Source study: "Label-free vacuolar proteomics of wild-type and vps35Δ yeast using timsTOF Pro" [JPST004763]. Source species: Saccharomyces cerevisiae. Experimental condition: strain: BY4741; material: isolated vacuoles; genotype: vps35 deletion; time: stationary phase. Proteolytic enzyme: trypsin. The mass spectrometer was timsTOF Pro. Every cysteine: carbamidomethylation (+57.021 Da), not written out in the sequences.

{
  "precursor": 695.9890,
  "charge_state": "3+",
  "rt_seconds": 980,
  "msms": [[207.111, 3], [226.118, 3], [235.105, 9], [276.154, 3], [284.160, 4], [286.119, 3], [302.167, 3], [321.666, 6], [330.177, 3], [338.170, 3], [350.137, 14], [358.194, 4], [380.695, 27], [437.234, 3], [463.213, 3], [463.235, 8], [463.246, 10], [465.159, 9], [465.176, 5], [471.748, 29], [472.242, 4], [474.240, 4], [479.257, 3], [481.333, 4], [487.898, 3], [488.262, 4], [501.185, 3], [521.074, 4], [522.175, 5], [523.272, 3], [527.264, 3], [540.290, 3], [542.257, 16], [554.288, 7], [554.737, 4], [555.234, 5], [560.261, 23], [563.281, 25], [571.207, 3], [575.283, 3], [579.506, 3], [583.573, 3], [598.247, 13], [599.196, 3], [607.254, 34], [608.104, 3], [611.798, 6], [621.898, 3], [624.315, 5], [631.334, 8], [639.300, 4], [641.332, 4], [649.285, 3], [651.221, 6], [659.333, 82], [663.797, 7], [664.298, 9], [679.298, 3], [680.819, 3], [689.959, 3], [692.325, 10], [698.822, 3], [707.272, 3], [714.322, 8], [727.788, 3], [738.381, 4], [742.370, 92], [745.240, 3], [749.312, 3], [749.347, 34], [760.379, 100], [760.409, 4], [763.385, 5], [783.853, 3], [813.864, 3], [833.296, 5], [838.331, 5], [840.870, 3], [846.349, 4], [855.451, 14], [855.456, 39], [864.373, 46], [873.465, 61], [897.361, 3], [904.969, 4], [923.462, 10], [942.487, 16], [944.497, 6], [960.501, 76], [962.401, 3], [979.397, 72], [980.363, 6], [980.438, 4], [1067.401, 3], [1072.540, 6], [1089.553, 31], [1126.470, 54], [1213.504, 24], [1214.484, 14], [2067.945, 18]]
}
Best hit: KQDTSVTISFDDGETWEK (confidence 99%)
Modifications: none
Precursor mass error: -4.2 ppm
Source protein: Vacuolar protein sorting/targeting protein VPS10 (PEP1, P32319)
Position in protein: 51-68
Protein's organism: Saccharomyces cerevisiae
Observed mass: 2084.945 Da
Fragment ions: 276.15 y2, 563.28 y4, 692.33 y5, 749.35 y6, 864.37 y7, 979.40 y8, 1126.47 y9, 1213.50 y10, 607.25 y10++, 663.80 y11++, 714.32 y12++, 560.26 b5, 659.33 b6, 330.18 b6++, 760.38 b7, 380.70 b7++, 873.47 b8, 437.23 b8++, 960.50 b9, 554.29 b10++, 611.80 b11++, 554.74 y9-H2O++, 598.25 y10-H2O++, 542.26 b5-H2O, 641.33 b6-H2O, 742.37 b7-H2O, 855.46 b8-H2O, 942.49 b9-H2O, 471.75 b9-H2O++, 472.24 b9-NH3++, 1089.55 b10-H2O, 350.14 int(SFD), 465.16 int(SFDD), 555.23 y9-H2O++ isotope, 664.30 y11++ isotope